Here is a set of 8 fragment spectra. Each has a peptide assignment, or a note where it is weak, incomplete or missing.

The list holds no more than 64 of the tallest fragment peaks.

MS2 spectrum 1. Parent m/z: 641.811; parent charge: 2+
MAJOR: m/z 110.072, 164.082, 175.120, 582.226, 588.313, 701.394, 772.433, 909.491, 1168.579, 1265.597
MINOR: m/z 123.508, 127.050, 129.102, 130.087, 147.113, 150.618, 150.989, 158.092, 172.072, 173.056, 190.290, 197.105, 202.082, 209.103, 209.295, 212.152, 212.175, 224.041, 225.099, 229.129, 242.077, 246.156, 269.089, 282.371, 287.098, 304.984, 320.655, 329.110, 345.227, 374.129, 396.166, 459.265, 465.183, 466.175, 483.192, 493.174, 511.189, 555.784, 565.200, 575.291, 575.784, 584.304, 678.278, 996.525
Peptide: N[+0.9840]GNSHAIENVAR
Reliability: 95%
PTMs: deamidation on N1 | Organism: Bacillus subtilis
Annotation: 110.072 is immonium H, 158.092 is y1-17, 172.072 is internal-GN, 173.056 is b2, 175.120 is y1, 197.105 is internal-SH-28, 202.082 is internal-NS, 209.103 is internal-HA, 225.099 is internal-SH, 229.129 is y2-17, 246.156 is y2, 269.089 is b3-18, 287.098 is b3, 345.227 is y3, 374.129 is b4, 396.166 is internal-GNSH, 459.265 is y4, 483.192 is a5, 493.174 is b5-18, 511.189 is b5, 555.784 is y10^2+, 565.200 is b6-17, 575.291 is y11-18^2+, 575.784 is y11-17^2+, 582.226 is b6, 584.304 is y11^2+, 588.313 is y5, 678.278 is b7-17, 701.394 is y6, 772.433 is y7, 909.491 is y8, 996.525 is y9

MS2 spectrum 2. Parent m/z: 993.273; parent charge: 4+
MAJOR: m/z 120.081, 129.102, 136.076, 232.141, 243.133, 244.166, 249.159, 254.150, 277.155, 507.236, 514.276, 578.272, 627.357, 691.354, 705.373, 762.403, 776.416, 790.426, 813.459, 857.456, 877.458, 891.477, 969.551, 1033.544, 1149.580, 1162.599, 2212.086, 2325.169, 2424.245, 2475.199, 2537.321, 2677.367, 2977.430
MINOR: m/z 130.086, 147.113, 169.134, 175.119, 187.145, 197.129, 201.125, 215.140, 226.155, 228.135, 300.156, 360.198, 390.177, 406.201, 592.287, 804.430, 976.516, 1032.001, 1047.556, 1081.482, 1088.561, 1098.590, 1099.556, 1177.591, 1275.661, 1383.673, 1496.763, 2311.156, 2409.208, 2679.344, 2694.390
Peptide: LKYEDIPE[+14.0157]FPVSTVEGHAGQLVLGTLEGVSVIAM[+15.9949]QGR
Reliability: 25%
Next best: LKYE[+14.0157]DIPEFPVSTVEGHAGQLVLGTLEGVSVIAM[+15.9949]QGR, 5%
The site of the modification is ambiguous.
Annotation, taking the likeliest candidate: 120.081 is immonium F, 136.076 is immonium Y, 169.134 is internal-PV-28, 175.119 is y1, 187.145 is internal-TL-28, 197.129 is internal-PV, 201.125 is internal-TV, 215.140 is internal-TL, 232.141 is y2, 243.133 is internal-LE, 300.156 is internal-LEG, 360.198 is y3, 507.236 is y4, 514.276 is y5-64, 578.272 is y5, 627.357 is y6-64, 691.354 is y6, 762.403 is b6, 790.426 is y7, 813.459 is y8-64, 877.458 is y8, 969.551 is y10-64, 976.516 is y9, 1033.544 is y10, 1098.590 is y11-64, 1149.580 is b9, 1162.599 is y11, 1275.661 is y12, 2212.086 is b20, 2325.169 is b21, 2424.245 is b22, 2537.321 is b23, 2677.367 is b25-18

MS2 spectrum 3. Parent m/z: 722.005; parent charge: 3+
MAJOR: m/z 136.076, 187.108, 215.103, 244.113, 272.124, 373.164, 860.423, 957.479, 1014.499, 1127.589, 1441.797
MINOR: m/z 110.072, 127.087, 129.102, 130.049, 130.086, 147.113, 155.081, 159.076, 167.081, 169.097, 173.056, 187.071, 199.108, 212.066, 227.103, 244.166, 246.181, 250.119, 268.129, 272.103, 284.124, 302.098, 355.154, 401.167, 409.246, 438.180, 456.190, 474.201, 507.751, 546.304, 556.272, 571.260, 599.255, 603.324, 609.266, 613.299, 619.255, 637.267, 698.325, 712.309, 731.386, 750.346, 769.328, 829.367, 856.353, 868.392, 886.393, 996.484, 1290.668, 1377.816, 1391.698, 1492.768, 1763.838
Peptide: not identified

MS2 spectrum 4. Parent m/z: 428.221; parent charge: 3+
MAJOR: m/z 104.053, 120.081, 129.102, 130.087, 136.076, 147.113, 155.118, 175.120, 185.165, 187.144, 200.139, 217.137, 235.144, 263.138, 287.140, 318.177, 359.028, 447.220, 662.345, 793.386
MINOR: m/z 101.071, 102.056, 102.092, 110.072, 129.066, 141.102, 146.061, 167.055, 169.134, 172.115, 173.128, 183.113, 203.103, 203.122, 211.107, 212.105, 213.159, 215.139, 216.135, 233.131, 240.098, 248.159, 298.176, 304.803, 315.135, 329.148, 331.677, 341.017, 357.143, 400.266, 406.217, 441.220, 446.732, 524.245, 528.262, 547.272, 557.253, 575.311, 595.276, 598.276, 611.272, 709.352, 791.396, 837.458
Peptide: NIYVMSKEE[+14.0157]R
Reliability: 85%
PTMs: methylation on E9 | Organism: Bacillus subtilis
Annotation: 102.056 is immonium E, 104.053 is immonium M, 136.076 is immonium Y, 175.120 is y1, 200.139 is a2, 211.107 is b2-17, 318.177 is y2, 331.677 is y5^2+, 446.732 is y7^2+, 447.220 is y3, 528.262 is y8^2+, 575.311 is y4, 662.345 is y5, 793.386 is y6

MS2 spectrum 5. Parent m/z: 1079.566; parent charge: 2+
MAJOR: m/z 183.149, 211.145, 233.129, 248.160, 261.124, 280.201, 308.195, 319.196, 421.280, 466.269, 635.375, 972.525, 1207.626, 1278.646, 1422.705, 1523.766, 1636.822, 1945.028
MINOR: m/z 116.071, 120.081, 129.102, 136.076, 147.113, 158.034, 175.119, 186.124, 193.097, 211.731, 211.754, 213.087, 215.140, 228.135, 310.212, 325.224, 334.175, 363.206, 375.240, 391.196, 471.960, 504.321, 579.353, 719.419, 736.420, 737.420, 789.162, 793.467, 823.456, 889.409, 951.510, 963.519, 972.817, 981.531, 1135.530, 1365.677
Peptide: VDPPILTGSAPEGTTE[+14.0157]LFATK
Reliability: 85%
PTMs: methylation on E16 | Organism: Bacillus subtilis
Annotation: 120.081 is immonium F, 129.102 is y1-18, 147.113 is y1, 183.149 is internal-PI-28, 211.145 is internal-PI, 213.087 is internal-DP, 215.140 is internal-LT, 248.160 is y2, 308.195 is internal-PPI, 319.196 is y3, 391.196 is b4-18, 421.280 is internal-PPIL, 466.269 is y4, 579.353 is y5, 635.375 is b6, 736.420 is b7, 823.456 is y7, 951.510 is b10, 963.519 is y9-18, 972.525 is y19^2+, 981.531 is y9, 1207.626 is y11, 1278.646 is y12, 1365.677 is y13, 1422.705 is y14, 1523.766 is y15, 1636.822 is y16

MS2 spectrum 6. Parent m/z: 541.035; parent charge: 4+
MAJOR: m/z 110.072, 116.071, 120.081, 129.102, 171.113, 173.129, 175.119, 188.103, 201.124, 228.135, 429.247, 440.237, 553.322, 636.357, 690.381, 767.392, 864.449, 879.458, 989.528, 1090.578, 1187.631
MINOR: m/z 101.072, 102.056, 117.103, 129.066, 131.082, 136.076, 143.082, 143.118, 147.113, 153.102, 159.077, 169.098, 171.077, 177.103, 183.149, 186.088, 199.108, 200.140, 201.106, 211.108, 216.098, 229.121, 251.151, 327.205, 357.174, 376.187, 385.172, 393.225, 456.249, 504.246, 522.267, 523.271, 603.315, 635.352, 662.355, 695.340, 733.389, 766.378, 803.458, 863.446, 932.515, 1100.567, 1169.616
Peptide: no peptide assigned

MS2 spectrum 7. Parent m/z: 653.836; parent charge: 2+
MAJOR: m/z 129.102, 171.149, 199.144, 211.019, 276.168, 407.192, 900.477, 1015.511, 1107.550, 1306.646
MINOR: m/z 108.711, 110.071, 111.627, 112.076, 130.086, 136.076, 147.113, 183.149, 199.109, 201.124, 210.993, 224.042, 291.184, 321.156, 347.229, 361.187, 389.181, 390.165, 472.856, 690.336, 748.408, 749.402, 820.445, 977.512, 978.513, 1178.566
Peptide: KYDPLAVEDSR[+14.0157]
Reliability: 80%
Annotation: 136.076 is immonium Y, 276.168 is y2, 389.181 is b3-18, 390.165 is b3-17, 407.192 is b3, 690.336 is y6, 900.477 is y8, 1015.511 is y9, 1178.566 is y10

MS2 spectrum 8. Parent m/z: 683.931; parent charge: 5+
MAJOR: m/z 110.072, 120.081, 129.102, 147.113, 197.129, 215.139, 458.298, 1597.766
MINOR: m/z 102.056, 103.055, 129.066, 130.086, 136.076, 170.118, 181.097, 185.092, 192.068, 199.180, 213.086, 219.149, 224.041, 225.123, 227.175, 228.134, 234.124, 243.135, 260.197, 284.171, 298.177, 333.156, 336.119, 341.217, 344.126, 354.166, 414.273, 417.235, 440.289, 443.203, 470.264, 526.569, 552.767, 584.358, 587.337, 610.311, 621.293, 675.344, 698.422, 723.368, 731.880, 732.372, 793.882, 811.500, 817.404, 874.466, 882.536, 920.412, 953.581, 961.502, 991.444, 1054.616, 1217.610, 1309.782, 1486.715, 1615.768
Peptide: EIEADKHDAIILNFANPDMVGHSGMVEPTIK plus an aluminium ion in place of three protons (+23.958 Da), site not determined
Reliability: 40%
Annotation: 102.056 is a1, 110.072 is immonium H, 120.081 is immonium F, 129.102 is y1-18, 130.086 is y1-17, 147.113 is y1, 185.092 is internal-PD-28, 199.180 is internal-II-28, 213.086 is internal-PD, 215.139 is a2, 225.123 is b2-18, 227.175 is internal-II, 228.134 is internal-LN, 243.135 is b2, 260.197 is y2, 333.156 is internal-NFA, 341.217 is internal-ILN, 344.126 is internal-PDM, 440.289 is y4-18, 458.298 is y4, 587.337 is y5, 621.293 is b11-18^2+, 817.404 is b14^2+, 874.466 is y8, 961.502 is y9, 1486.715 is b13, 1597.766 is y15, 1615.768 is b14-18

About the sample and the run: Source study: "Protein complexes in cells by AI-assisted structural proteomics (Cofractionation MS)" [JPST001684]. Taxonomy: Bacillus subtilis subsp. subtilis str. 168. Protease for the digest: trypsin. Analysis was carried out on Q Exactive.